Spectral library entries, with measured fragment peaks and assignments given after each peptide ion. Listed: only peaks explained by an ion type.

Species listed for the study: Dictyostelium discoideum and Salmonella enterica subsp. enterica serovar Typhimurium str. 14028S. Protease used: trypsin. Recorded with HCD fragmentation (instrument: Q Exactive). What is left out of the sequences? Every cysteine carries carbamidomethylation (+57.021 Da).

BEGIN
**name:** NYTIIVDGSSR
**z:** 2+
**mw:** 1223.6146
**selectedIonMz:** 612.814
m/z (Th)	rel. int.	Ion
136.075	37.7	Y immonium
175.119	7.9	y1
187.143	9.4	internal TI-CO
197.128	5.0	internal TI-H2O
199.179	3.3	internal II-CO
215.139	6.6	internal TI
227.175	2.9	internal II
250.118	92.3	a2
261.086	13.5	b2-NH3
265.117	4.7	internal YT
278.113	52.5	b2
328.222	3.5	internal TII
361.149	65.2	b3-H2O
379.160	21.7	b3
406.203	67.4	y4
474.233	16.4	b4-H2O
504.202	3.6	y5-NH3
521.229	28.9	y5
603.806	2.9	parent-H2O²⁺
620.295	58.1	y6
716.351	3.2	y7-NH3
733.381	100.0	y7
846.464	58.2	y8
929.497	3.7	y9-H2O
947.511	79.5	y9
END
Estimated probability: 99%

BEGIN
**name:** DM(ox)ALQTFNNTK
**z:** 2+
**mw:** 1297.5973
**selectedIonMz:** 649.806
m/z (Th)	rel. int.	Ion
101.071	10.3	Q immonium
120.081	10.3	F immonium
129.102	24.1	y1-H2O
130.086	8.1	y1-NH3
147.113	15.9	y1
199.071	19.5	b2-CH4SO
248.159	11.1	y2
263.069	95.7	b2
270.108	12.4	b3-CH4SO
316.097	6.2	b3-H2O
334.106	100.0	b3
345.176	7.1	y3-NH3
362.202	19.9	y3
459.217	7.1	y4-NH3
476.245	20.5	y4
623.316	19.2	y5
707.335	6.8	y6-NH3
724.362	40.5	y6
835.396	29.7	y7-NH3
852.419	29.0	y7
965.502	25.0	y8
1036.539	28.5	y9
END
Estimated probability: 99%

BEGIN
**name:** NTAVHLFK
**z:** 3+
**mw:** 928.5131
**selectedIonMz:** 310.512
m/z (Th)	rel. int.	Ion
110.071	88.5	H immonium
120.081	47.5	F immonium
129.102	72.4	y1-H2O
130.086	52.9	y1-NH3
145.097	23.3	internal TA-CO
147.112	71.9	y1
155.081	22.8	internal TA-H2O
173.092	12.8	internal TA
188.103	13.0	a2
204.136	9.6	y3²⁺
209.139	9.6	internal VH-CO
223.155	20.5	internal HL-CO
237.134	34.1	internal VH
251.150	54.1	internal HL
272.665	100.0	y4²⁺
294.180	55.0	y2
308.171	19.4	internal AVH
322.199	97.1	y5²⁺
350.218	28.7	internal VHL
357.718	32.5	y6²⁺
398.217	10.5	internal HLF
407.264	56.3	y3
421.255	9.6	internal AVHL
544.323	49.6	y4
643.391	16.3	y5
END
Estimated probability: 99%

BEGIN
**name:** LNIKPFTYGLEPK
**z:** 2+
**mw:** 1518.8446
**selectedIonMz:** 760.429
m/z (Th)	rel. int.	Ion
102.055	1.7	E immonium
120.081	4.6	F immonium
129.102	57.6	y1-H2O
130.086	1.6	y1-NH3
136.075	1.7	Y immonium
147.112	7.3	y1
200.139	8.0	a2
211.107	7.3	b2-NH3
217.133	1.6	internal PF-CO
226.154	10.0	y2-H2O
228.134	100.0	b2
242.185	18.9	internal IK
244.165	47.1	y2
245.128	2.1	internal PF
313.223	1.9	a3
328.164	3.0	internal PFT-H2O
341.217	12.0	b3
346.175	4.4	internal PFT
355.196	10.0	y3-H2O
373.208	2.7	y3
452.286	1.9	b4-NH3
463.219	2.0	internal YGLE
526.275	3.7	y9²⁺
566.261	2.1	internal PFTYG
590.322	9.1	y10²⁺
646.862	1.6	y11²⁺
679.344	5.3	internal PFTYGL
703.884	2.7	y12²⁺
706.374	4.0	y6
807.427	7.0	y7
936.481	6.7	y8-H2O
954.489	3.8	y8
1033.532	3.1	y9-H2O
1034.556	4.0	b9
1051.542	74.5	y9
1147.644	1.5	b10
1179.636	9.7	y10
1276.689	4.8	b11
1292.728	2.3	y11
END
Estimated probability: 99%

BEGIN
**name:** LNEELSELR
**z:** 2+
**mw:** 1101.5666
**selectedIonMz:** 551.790
m/z (Th)	rel. int.	Ion
102.055	12.6	E immonium
158.092	6.3	y1-NH3
173.128	7.8	internal LS-CO
175.118	37.3	y1
183.112	36.7	internal LS-H2O
189.086	14.7	internal SE-CO
199.071	8.0	internal SE-H2O
200.139	17.9	a2
201.123	7.1	internal LS
211.107	34.0	b2-NH3
216.097	8.7	internal NE-CO
217.081	39.8	internal SE
226.082	8.1	internal NE-H2O
228.133	60.2	b2
241.081	5.8	internal EE-H2O
244.092	21.0	internal NE
259.092	5.7	internal EE
271.175	7.3	y2-NH3
288.202	49.6	y2
340.149	18.0	b3-NH3
357.176	14.4	b3
373.134	11.6	internal NEE
417.244	12.7	y3
469.188	10.1	b4-NH3
504.276	76.5	y4
617.360	98.4	y5
728.390	8.6	y6-H2O
746.402	69.1	y6
857.432	14.6	y7-H2O
875.444	100.0	y7
972.460	12.5	y8-NH3
989.486	44.1	y8
END
Estimated probability: 99%

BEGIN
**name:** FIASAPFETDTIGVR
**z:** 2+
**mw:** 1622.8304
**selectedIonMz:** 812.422
m/z (Th)	rel. int.	Ion
120.081	33.1	F immonium
159.077	2.6	internal AS
175.119	6.5	y1
185.129	2.7	internal IA
212.102	10.3	internal ASA-H2O
217.133	5.7	internal PF-CO
230.115	3.0	internal ASA
233.164	64.0	a2
245.128	5.0	internal PF
254.149	3.6	internal IAS-H2O
261.159	38.6	b2
272.161	2.1	internal IAS
331.210	4.2	y3
332.195	13.0	b3
343.199	1.8	internal IASA
374.167	3.5	internal PFE
401.217	18.7	b4-H2O
419.228	4.7	b4
462.269	4.1	a5
472.254	4.4	b5-H2O
490.264	2.4	b5
545.339	16.5	y5
558.790	2.5	y10-H2O²⁺
567.790	19.9	y10²⁺
590.246	2.0	internal PFETD
603.312	2.9	y11²⁺
660.367	4.1	y6
761.412	11.3	y7
872.438	1.1	y8-H2O
890.452	10.7	y8
1037.524	9.1	y9
1116.564	2.1	y10-H2O
1117.554	3.0	y10-NH3
1134.575	100.0	y10
1205.613	10.7	y11
1292.644	11.1	y12
1363.678	18.5	y13
END
Estimated probability: 99%